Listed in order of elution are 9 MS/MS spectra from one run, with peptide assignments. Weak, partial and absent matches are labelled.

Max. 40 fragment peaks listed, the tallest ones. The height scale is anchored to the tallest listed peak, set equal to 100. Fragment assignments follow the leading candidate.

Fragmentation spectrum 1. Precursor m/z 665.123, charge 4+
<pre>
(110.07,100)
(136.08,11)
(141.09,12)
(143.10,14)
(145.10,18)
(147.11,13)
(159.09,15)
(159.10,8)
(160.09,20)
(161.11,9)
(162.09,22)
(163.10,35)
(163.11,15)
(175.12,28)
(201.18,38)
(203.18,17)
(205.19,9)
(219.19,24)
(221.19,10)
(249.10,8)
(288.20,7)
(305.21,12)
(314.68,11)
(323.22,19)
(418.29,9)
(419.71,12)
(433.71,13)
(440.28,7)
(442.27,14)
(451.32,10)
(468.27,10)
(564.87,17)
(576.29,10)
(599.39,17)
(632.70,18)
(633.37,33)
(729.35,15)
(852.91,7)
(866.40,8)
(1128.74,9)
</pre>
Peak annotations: 175.12 (y1 +R); 288.20 (y2 +L); 599.39 (y5 +PLT); 1128.74 (y7 +PK[iTRAQ8plex]); 564.87 (y7++); 468.27 (b1 +[iTRAQ8plex]-Y); 729.35 (b3 +TC[Carbamidomethyl]); 866.40 (b4 +H); 433.71 (b4++); 440.28 (a1); 110.07 (Imm-H); 136.08 (Imm-Y); 305.21 (whole tag)
Sequences that fit:
#1 [iTRAQ8plex]-YTC[Carbamidomethyl]HVQHEGLPK[iTRAQ8plex]PLTLR (high, 90%)
Intensity explained: 37%
Observed mass: 2656.463 Da

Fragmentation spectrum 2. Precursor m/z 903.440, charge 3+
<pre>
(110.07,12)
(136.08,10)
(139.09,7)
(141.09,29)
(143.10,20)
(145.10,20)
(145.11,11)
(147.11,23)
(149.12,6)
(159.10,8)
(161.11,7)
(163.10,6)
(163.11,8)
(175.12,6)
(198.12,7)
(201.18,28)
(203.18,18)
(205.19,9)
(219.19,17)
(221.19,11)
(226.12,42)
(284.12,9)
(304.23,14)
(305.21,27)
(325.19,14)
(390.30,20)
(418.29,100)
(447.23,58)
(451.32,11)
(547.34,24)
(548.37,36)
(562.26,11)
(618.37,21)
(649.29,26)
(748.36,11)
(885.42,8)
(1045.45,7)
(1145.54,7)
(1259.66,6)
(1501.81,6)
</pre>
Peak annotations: 175.12 (y1 +R); 447.23 (y5); 562.26 (y6 +N[Deamidated]); 649.29 (y7 +S); 748.36 (y8 +V); 885.42 (y9 +H); 1045.45 (y10 +C[Carbamidomethyl]); 418.29 (b1 +[iTRAQ8plex]-I); 390.30 (a1); 284.12 (int. PAD); 325.19 (int. PQV); 110.07 (Imm-H); 136.08 (Imm-Y)
Sequences that fit:
#1 [iTRAQ8plex]-IPQVTPADSGEYVC[Carbamidomethyl]HVSN[Deamidated]GAGSR picked at isotope +2 (very low, 25%)
Observed mass: 2707.298 Da (M+2 peak)

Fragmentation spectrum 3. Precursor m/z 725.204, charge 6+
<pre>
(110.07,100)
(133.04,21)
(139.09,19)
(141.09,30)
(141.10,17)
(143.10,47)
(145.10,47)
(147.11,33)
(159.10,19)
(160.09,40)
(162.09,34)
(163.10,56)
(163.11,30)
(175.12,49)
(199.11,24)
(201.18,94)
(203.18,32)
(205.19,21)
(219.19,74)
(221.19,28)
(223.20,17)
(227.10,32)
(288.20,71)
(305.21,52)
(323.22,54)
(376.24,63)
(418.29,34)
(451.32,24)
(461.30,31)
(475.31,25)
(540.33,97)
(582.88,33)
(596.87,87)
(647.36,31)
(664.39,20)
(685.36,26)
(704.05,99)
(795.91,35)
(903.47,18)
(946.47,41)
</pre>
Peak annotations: 175.12 (y1 +R); 946.47 (y8); 795.91 (y14++); 376.24 (b1 +[iTRAQ8plex]-A); 475.31 (b2 +V); 647.36 (b4 +GD); 540.33 (b5++ +K[iTRAQ8plex]); 596.87 (b6++ +L); 110.07 (Imm-H); 133.04 (Imm-C(cam)); 305.21 (whole tag)
Sequences that fit:
#1 [iTRAQ8plex]-AVGDK[iTRAQ8plex]LPEC[Carbamidomethyl]EADDGC[Carbamidomethyl]PK[iTRAQ8plex]PPEIAHGYVEHSVR picked at isotope +1 (high, 90%)
Intensity explained: 35%
Protein: Haptoglobin (HP, P00738)
Protein positions: 78-108
Observed mass: 4345.180 Da (M+1 peak)

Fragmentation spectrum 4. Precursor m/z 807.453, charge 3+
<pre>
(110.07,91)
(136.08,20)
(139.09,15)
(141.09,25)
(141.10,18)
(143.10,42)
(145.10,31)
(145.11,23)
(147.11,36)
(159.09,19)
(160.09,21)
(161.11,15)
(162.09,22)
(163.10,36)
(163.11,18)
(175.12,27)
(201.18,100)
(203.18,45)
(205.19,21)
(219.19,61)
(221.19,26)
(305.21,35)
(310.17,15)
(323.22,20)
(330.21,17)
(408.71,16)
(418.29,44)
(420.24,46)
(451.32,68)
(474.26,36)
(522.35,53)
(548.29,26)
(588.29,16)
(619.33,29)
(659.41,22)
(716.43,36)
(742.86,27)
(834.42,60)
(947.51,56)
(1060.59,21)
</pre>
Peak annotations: 451.32 (y1 +K[iTRAQ8plex]); 522.35 (y2 +A); 659.41 (y3 +H); 330.21 (y3++); 716.43 (y4 +G); 420.24 (b1 +[iTRAQ8plex]-D); 548.29 (b2 +Q); 619.33 (b3 +A); 834.42 (b5 +SQ); 947.51 (b6 +L); 1060.59 (b7 +L); 110.07 (Imm-H); 305.21 (whole tag)
Sequences that fit:
#1 [iTRAQ8plex]-DQASQLLAGTEATLGHAK[iTRAQ8plex] picked at isotope +1 (very high, 99%)
Intensity explained: 41%
Protein: Laminin subunit alpha-5 (LAMA5, O15230)
Protein positions: 2259-2276
Observed mass: 2419.337 Da (M+1 peak)

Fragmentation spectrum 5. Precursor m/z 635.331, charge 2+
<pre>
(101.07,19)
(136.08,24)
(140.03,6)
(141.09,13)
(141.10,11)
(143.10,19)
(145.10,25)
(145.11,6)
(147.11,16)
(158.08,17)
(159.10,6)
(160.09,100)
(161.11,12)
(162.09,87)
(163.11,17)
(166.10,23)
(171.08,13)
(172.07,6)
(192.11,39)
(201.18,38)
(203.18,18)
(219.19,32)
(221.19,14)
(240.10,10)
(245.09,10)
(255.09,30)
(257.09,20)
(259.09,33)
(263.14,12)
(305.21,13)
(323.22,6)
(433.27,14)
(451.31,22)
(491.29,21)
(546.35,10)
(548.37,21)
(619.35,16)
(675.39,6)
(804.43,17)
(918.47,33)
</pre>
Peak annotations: 491.29 (b1 +[iTRAQ8plex]-W); 619.35 (b2 +Q); 804.43 (b4 +QG); 918.47 (b5 +N); 101.07 (Imm-Q)
Sequences that fit:
#1 [iTRAQ8plex]-WQQGNVFS (low, 45%)
Observed mass: 1268.647 Da

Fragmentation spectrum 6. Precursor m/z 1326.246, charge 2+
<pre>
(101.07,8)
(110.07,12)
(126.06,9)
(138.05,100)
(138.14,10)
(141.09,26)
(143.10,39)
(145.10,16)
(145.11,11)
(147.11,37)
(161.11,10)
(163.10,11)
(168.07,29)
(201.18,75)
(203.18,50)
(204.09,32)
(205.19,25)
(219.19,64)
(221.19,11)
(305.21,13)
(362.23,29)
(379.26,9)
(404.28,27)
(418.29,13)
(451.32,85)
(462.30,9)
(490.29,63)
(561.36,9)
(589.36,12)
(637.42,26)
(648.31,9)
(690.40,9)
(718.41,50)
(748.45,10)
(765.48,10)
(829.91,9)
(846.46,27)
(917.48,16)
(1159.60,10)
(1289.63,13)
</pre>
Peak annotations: 451.32 (y1 +K[iTRAQ8plex]); 637.42 (y3 +SV); 765.48 (y4 +Q); 362.23 (b1 +[iTRAQ8plex]-G); 490.29 (b2 +Q); 589.36 (b3 +V); 718.41 (b4 +E); 846.46 (b5 +Q); 917.48 (b6 +A); 1159.60 (b8 +NQ); 748.45 (y4-NH3); 462.30 (a2); 561.36 (a3); 690.40 (a4); 101.07 (Imm-Q); 305.21 (whole tag)
Sequences that fit:
#1 [iTRAQ8plex]-GQVEQANQELQELIQSVK[iTRAQ8plex] picked at isotope +2 (high, 95%)
Intensity explained: 37%
Protein: Laminin subunit beta-2 (LAMB2, P55268)
Protein positions: 1503-1520
Observed mass: 2650.477 Da (M+2 peak)

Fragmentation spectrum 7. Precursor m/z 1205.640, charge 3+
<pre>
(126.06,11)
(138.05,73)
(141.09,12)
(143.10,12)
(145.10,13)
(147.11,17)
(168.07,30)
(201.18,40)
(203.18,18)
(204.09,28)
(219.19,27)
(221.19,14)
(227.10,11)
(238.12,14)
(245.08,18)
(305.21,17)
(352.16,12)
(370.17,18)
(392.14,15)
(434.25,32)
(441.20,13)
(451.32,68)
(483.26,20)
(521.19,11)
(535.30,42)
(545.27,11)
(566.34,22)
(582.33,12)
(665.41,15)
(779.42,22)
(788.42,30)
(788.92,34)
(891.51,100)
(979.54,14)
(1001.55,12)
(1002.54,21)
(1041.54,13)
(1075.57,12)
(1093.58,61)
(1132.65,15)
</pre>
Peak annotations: 451.32 (y1 +K[iTRAQ8plex]); 566.34 (y2 +D); 665.41 (y3 +V); 891.51 (y5 +PE); 1132.65 (y7 +LQ); 1075.57 (y16++); 434.25 (b1 +[iTRAQ8plex]-E); 535.30 (b2 +T); 779.42 (b4 +PF); 979.54 (b6 +LS); 1093.58 (b7 +N); 1001.55 (y6-H2O); 1002.54 (y6-NH3); 227.10 (int. PE); 245.08 (int. ED); 370.17 (int. NPGT); 392.14 (int. FED); 441.20 (int. PEVD); 483.26 (int. PGTNL); 521.19 (int. FEDE); 582.33 (int. PGTNLV); 305.21 (whole tag)
Sequences that fit:
#1 [iTRAQ8plex]-ETPFLSNPGTNLVFEDEITALQPEVDK[iTRAQ8plex] picked at isotope +3 (high, 90%)
Intensity explained: 58%
Protein: 5'-nucleotidase (NT5E, P21589)
Protein positions: 180-206
Observed mass: 3613.898 Da (M+3 peak)

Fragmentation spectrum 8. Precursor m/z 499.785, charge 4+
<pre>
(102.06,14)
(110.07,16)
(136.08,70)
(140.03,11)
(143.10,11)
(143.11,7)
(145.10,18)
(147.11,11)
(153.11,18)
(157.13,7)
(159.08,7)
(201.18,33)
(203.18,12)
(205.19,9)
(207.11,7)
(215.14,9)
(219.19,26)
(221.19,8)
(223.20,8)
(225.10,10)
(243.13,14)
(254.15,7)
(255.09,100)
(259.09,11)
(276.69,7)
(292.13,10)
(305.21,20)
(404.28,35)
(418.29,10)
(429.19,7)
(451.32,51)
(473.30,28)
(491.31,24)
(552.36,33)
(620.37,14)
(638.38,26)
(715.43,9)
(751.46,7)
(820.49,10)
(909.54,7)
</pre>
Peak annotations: 451.32 (y1 +K[iTRAQ8plex]); 552.36 (y2 +T); 276.69 (y2++); 715.43 (y3 +Y); 404.28 (b1 +[iTRAQ8plex]-V); 491.31 (b2 +S); 638.38 (b3 +F); 751.46 (b4 +L); 909.54 (b6 +SA); 473.30 (b2-H2O); 620.37 (b3-H2O); 820.49 (b5-H2O); 159.08 (int. SA); 215.14 (int. LE-CO); 243.13 (int. LE); 259.09 (int. EE); 102.06 (Imm-E); 136.08 (Imm-Y); 305.21 (whole tag)
Sequences that fit:
#1 [iTRAQ8plex]-VSFLSALEEYTK[iTRAQ8plex] picked at isotope +1 (very high, 99%)
Intensity explained: 53%
Protein: Apolipoprotein A-I (APOA1, P02647)
Protein positions: 251-262
Observed mass: 1995.111 Da (M+1 peak)

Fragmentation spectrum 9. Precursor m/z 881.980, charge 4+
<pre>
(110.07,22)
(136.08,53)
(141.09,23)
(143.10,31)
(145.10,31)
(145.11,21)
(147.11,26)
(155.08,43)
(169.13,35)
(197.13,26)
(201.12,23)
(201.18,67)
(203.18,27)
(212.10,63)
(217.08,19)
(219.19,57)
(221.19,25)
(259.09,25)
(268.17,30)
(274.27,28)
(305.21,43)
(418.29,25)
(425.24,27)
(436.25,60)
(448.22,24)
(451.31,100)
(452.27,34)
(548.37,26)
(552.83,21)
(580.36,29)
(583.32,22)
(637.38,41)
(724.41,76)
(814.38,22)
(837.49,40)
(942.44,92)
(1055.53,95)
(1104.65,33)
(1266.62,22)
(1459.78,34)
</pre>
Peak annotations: 451.31 (y1 +K[iTRAQ8plex]); 580.36 (y2 +E); 637.38 (y3 +G); 724.41 (y4 +S); 837.49 (y5 +L); 1104.65 (y8 +PGI); 552.83 (y8++); 452.27 (b1 +[iTRAQ8plex]-F); 583.32 (b2 +M); 814.38 (b4 +C[Carbamidomethyl]A); 942.44 (b5 +Q); 1055.53 (b6 +L); 1266.62 (b8 +PN); 155.08 (int. PG); 169.13 (int. PV-CO); 197.13 (int. PV); 201.12 (int. SI); 212.10 (int. PN); 217.08 (int. DT); 268.17 (int. PGI); 425.24 (int. PVLD); 305.21 (whole tag)
Sequences that fit:
#1 [iTRAQ8plex]-FMC[Carbamidomethyl]AQLPNPVLDSISIIDTPGILSGEK[iTRAQ8plex] picked at isotope +1 (high, 90%)
Intensity explained: 61%
Protein: EH domain-containing protein 1 (EHD1, Q9H4M9)
Protein positions: 136-162
Observed mass: 3523.891 Da (M+1 peak)

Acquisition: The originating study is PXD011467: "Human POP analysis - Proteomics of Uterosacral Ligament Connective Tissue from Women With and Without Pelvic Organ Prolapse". The analysed material came from Homo sapiens. The sample: material: uterosacral ligament connective tissue. The protease here was trypsin. Instrument of acquisition: Q Exactive.